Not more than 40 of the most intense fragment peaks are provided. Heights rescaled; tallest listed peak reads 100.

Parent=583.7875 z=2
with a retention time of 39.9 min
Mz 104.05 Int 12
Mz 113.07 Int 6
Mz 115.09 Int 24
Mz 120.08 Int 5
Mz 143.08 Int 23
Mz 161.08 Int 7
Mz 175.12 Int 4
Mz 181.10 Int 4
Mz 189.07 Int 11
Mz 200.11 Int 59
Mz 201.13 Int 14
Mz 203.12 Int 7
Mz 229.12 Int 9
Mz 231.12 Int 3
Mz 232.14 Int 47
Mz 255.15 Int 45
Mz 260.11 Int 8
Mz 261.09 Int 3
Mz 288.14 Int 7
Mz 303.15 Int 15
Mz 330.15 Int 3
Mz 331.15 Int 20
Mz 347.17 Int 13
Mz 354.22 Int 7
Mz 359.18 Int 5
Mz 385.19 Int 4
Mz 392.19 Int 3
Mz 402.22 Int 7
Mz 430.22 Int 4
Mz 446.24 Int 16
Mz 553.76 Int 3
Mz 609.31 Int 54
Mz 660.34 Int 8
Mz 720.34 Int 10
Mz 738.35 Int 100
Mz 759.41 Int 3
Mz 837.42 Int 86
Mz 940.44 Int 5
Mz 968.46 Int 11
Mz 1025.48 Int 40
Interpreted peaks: 175.12 (y1+); 660.34 (y6+); 759.41 (y7+); 261.09 (b2+); 104.05 (Imm-M); 120.08 (Imm-F)
Best candidate: EMFVSATPER (confidence 90%)
Modified residues: none
Chemical formula: C50H79N13O17S
Share of listed intensity explained: 5%
Backbone bonds with an ion: 4 of 9
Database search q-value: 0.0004

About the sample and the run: Recorded for this sample: material: bacterial cells; medium: meat simulation medium; time: exponential growth phase. Enzyme used for proteolysis: trypsin. Precursors were fragmented using HCD; instrument: Q Exactive HF-X.